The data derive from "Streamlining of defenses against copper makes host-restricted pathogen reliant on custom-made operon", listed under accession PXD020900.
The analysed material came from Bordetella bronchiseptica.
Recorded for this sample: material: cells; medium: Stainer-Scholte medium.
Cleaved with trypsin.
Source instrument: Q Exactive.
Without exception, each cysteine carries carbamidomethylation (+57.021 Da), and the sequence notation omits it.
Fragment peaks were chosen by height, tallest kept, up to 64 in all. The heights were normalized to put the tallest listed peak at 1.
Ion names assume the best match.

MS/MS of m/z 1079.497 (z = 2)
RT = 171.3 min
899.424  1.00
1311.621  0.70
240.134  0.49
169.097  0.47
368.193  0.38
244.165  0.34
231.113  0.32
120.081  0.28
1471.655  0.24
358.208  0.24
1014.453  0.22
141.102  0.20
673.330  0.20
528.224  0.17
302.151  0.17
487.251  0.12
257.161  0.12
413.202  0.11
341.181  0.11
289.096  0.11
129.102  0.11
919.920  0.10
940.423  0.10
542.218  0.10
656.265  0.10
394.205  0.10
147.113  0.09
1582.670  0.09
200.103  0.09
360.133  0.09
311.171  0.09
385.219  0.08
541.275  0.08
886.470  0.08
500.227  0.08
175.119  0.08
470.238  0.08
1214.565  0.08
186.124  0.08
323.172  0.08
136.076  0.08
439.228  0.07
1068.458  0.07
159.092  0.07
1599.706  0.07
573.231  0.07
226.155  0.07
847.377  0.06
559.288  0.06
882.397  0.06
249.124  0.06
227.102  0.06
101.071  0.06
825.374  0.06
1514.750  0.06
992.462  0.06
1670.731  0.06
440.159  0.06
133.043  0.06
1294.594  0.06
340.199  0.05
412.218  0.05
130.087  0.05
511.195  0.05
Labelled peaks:
* 147.113 = y1
* 244.165 = y2
* 358.208 = y3
* 487.251 = y4
* 673.330 = y5
* 899.424 = y7
* 1014.453 = y8
* 1214.565 = y10
* 1311.621 = y11
* 1471.655 = y12
* 1599.706 = y13
* 919.920 = y16++
* 249.124 = b2
* 559.288 = b6
* 847.377 = b8
* 129.102 = y1-H2O
* 130.087 = y1-NH3
* 226.155 = y2-H2O
* 340.199 = y3-H2O
* 341.181 = y3-NH3
* 882.397 = y7-NH3
* 1294.594 = y11-NH3
* 1582.670 = y13-NH3
* 231.113 = b2-H2O
* 302.151 = b3-H2O
* 470.238 = b5-H2O
* 541.275 = b6-H2O
* 141.102 = internal AP-CO
* 169.097 = internal AP
* 200.103 = internal AQ
* 227.102 = internal PE
* 240.134 = internal APA
* 289.096 = internal QC
* 311.171 = internal APAA
* 360.133 = internal AQC
* 368.193 = internal PAAQ
* 413.202 = internal PSID
* 528.224 = internal PAAQC
* 656.265 = internal PEWEN
* 101.071 = Imm-Q
* 120.081 = Imm-F
* 133.043 = Imm-C(cam)
* 159.092 = Imm-W
Top candidate: FTAPAAQCPSIDPEWENPK - secure
Mods: only the fixed ones
Molecular formula: C96H140N24O31S
Intensity explained: 83%
Cleavages seen: 13 of 18
Neutral mass: 2156.979 Da